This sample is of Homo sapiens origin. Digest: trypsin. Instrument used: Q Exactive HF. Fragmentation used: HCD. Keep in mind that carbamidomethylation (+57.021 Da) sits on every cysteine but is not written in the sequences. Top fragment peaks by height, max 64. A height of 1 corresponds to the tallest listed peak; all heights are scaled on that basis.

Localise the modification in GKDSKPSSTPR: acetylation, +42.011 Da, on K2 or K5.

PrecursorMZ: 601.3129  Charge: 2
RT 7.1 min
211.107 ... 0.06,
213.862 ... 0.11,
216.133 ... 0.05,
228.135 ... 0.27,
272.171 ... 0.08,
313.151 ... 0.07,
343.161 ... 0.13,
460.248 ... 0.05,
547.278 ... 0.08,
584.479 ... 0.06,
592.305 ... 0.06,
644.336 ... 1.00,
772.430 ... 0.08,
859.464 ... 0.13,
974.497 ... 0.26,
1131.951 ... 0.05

It sits on K2: GK(+42.01)DSKPSSTPR. Ion evidence (b2 at 228.135, b3 at 343.161 and y9 at 974.497) fits K2, not K5.

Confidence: 99%
Labelled peaks:
ion	m/z
y2 +PR	272.171
y4 +ST	460.248
y5 +S	547.278
y6 +P	644.336
y7 +K	772.430
y8 +S	859.464
y9 +D	974.497
b2 +GK(+42.01)	228.135
b3 +D	343.161
b2-NH3	211.107
p-H2O++	592.305
SK internal	216.133